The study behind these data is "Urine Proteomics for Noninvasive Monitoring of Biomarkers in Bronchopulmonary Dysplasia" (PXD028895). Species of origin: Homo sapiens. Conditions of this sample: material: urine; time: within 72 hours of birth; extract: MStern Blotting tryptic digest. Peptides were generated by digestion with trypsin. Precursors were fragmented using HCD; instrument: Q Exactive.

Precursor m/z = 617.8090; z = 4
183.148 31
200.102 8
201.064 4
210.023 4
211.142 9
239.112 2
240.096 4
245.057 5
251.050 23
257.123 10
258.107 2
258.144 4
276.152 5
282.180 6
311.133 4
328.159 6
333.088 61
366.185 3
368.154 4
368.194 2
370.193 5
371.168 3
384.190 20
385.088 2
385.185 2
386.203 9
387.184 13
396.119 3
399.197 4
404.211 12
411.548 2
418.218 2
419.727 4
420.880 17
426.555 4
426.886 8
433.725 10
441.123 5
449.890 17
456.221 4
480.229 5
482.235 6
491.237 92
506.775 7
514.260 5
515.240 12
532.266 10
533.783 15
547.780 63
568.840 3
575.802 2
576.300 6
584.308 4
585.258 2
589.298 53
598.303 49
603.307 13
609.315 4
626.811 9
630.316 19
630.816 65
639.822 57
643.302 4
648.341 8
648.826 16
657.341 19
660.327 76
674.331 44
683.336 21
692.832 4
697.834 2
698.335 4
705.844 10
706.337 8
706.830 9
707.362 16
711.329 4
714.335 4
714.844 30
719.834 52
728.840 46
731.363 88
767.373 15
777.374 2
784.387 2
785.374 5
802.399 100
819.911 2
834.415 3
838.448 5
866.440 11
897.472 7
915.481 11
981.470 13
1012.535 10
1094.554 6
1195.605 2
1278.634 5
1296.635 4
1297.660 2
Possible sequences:
1. TRVTGDHVDLTTC[+57.0215]PLAAGAQQEK | 0.99
Chemical formula: C102H170N32O37S
Monoisotopic mass: 2467.2125 Da
Precursor error: -2.3 ppm
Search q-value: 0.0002
Protein: Cystatin-M (CST6, Q15828)
Species: Homo sapiens
Residues the ladder does not order: T1-D6, E22-K23
Explained peaks: 802.399 [y8] | 491.237 [b9++] | 731.363 [y7] | 660.327 [y6] | 547.780 [b10++] | 639.822 [b12-H2O++] | 589.298 [b11-H2O++] | 719.834 [b13-H2O++] | 598.303 [b11++] | 728.840 [b13++] | 183.148 [int. PL-CO] | 384.190 [b7++] | 630.316 [b6] | 648.826 [b12++] | 767.373 [b7] | 603.307 [y5] | 387.184 [y3-NH3] | 981.470 [b9] | 404.211 [y3] | 515.240 [y4-NH3] | 866.440 [b8] | 915.481 [y9] | 433.725 [b8++] | 257.123 [int. QQ] | 532.266 [y4] | 1012.535 [y10] | 386.203 [y3-H2O] | 211.142 [int. PL] | 200.102 [int. AQ] | 506.775 [y10++] | 897.472 [y9-H2O] | 328.159 [int. AQQ] | 282.180 [int. PLA] | 1094.554 [b10] | 482.235 [b9-H2O++] | 276.152 [y2] | 838.448 [a8] | 785.374 [y8-NH3] | 514.260 [y4-H2O] | 1278.634 [b12-H2O] | 643.302 [y6-NH3] | 240.096 [int. QE-H2O] | 258.144 [y2-H2O] | 1296.635 [b12] | 714.335 [y7-NH3] | 366.185 [y7++] | 784.387 [y8-H2O] | 258.107 [int. QE] | 1195.605 [b11] | 777.374 [b14++]